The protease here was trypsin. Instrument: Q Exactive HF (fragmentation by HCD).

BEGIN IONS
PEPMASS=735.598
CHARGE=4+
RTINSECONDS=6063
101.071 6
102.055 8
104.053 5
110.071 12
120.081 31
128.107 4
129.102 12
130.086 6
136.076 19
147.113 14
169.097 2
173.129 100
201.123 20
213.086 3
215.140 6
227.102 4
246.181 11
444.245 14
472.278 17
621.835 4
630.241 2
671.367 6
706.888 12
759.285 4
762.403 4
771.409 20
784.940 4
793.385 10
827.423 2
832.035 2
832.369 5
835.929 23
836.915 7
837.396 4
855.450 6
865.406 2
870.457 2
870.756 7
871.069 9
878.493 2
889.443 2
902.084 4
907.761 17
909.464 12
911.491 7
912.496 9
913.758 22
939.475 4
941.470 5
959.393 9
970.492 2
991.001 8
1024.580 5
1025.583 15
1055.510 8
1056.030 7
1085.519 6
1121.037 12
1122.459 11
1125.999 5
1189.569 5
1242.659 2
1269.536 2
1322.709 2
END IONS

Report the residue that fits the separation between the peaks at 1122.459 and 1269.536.
Spacing 147.077 -> phenylalanine (F), residue mass 147.068.

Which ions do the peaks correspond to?
173.129: a2; 120.081: imm(F); 835.929: y14^2; 913.758: y22^3; 771.409: y13^2; 201.123: b2; 136.076: imm(Y); 472.278: y4; 147.113: y1; 706.888: y12^2; 1121.037: y18^2; 129.102: y1-18; 110.071: imm(H); 909.464: y15^2; 1122.459: b9; 246.181: y2; 793.385: y19^3; 959.393: b8; 1055.510: y17^2; 991.001: y16^2; 102.055: imm(E); 130.086: y1-17; 671.367: y11^2; 1189.569: y19^2; 104.053: imm(M); 621.835: y10^2; 762.403: y13-18^2; 227.102: int(PE); 827.423: y14-17^2; 1242.659: y10; 1269.536: b10

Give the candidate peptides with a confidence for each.
#1 SIETMHMEYFEEAVNYLRSHPEVK, firm, 99%